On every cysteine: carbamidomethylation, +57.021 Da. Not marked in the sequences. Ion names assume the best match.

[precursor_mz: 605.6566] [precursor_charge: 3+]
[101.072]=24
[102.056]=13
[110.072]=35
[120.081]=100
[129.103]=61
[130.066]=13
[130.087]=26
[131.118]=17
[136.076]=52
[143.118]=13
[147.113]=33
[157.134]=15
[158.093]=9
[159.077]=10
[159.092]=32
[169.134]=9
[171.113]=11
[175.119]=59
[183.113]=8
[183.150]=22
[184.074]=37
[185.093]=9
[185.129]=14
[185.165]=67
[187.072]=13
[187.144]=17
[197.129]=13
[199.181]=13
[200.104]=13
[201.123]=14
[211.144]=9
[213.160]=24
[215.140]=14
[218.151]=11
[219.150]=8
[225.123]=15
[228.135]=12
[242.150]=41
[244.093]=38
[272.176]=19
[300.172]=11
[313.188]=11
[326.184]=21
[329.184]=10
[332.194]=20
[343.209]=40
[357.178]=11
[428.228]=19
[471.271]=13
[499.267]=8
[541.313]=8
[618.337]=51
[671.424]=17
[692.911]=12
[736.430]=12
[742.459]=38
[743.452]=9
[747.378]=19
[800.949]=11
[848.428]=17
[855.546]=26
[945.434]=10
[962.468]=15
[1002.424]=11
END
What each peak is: immonium Q = 101.072, immonium E = 102.056, immonium F = 120.081, y1-NH3 = 158.093, immonium W = 159.092, y1 = 175.119, b2-NH3 = 225.123, b2 = 242.150, internal LAQ = 313.188, y3-NH3 = 326.184, internal LNT = 329.184, y3 = 343.209, b3 = 428.228, y4 = 471.271, internal QWLA = 499.267, b4 = 541.313, y5 = 618.337, y6 = 747.378, y7 = 848.428, y8-NH3 = 945.434, y8 = 962.468
First choice: IQWLAQLNTEFQPAR, high
PTMs: none
Share of listed intensity explained: 39%
Bonds covered: 10 of 14
Protein: Pyruvate kinase (ace-8, Q7RVA8)
Taxon: Neurospora crassa
Measured neutral mass: 1813.948 Da
Residues whose order the peaks leave open: I1-Q2, A5-L7, P13-A14

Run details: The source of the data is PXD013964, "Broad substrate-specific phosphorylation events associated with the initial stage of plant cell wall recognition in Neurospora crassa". Sample origin: Neurospora crassa. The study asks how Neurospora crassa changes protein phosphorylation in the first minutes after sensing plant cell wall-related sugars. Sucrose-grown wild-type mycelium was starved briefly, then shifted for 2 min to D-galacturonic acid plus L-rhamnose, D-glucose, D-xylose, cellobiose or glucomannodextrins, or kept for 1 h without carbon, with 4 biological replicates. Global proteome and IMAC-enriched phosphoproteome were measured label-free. Sample conditions: strain: FGSC 2489; genotype: wild type; medium: Vogel's salts, pre-grown on 2% sucrose; treatment: D-galacturonic acid + L-rhamnose; dose: 1 mM each; time: 2 minute. Proteins were cut into peptides with trypsin. Run on Q Exactive.